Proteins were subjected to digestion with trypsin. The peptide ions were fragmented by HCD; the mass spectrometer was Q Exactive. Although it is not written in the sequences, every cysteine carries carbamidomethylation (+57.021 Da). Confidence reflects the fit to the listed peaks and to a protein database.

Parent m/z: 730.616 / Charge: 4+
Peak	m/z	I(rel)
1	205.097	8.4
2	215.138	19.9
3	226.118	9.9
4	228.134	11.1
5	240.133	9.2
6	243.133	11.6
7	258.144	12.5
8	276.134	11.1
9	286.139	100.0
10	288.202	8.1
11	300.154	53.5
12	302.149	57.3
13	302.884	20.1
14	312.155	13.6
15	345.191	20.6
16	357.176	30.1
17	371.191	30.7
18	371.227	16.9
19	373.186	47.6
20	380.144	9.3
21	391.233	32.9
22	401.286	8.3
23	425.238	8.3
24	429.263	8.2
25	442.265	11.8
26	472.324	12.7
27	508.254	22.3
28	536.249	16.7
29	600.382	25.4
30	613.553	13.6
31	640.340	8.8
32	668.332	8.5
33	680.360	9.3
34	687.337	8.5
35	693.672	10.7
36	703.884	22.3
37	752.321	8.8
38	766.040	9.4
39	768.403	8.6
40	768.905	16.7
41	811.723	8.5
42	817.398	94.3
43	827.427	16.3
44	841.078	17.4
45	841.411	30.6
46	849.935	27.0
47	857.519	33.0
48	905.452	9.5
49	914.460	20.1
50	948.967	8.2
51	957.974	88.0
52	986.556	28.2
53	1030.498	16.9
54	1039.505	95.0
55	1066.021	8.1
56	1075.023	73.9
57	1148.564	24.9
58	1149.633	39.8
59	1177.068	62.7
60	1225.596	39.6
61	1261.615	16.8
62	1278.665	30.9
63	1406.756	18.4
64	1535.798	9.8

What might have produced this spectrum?
VGEIAPGFAYSEYEKEYEKEQALIR
Est. probability: 0.99

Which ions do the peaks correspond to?
y2 +IR 288.202 | y3 +L 401.286 | y4 +A 472.324 | y5 +Q 600.382 | y7 +KE 857.519 | y7 2+ 429.263 | y8 +E 986.556 | y9 +Y 1149.633 | y10 +E 1278.665 | y11 +K 1406.756 | y11 2+ 703.884 | y12 +E 1535.798 | y12 2+ 768.403 | y13 2+ +Y 849.935 | y14 2+ +E 914.460 | y15 2+ +S 957.974 | y16 2+ +Y 1039.505 | y17 2+ +A 1075.023 | y18 2+ +F 1148.564 | y18 3+ 766.040 | y19 2+ +G 1177.068 | y20 2+ +P 1225.596 | y20 3+ 817.398 | y21 3+ +A 841.078 | b3 +VGE 286.139 | y14-H2O 2+ 905.452 | y15-H2O 2+ 948.967 | y16-H2O 2+ 1030.498 | y17-H2O 2+ 1066.021 | a3 258.144 | int GF 205.097 | int EI-CO 215.138 | int APG 226.118 | int EI 243.133 | int GFA 276.134 | int GEI 300.154 | int PGF 302.149 | int GEIA 371.191 | int APGF 373.186 | int YSE 380.144 | int PGFAY 536.249 | y21 3+ 13C 841.411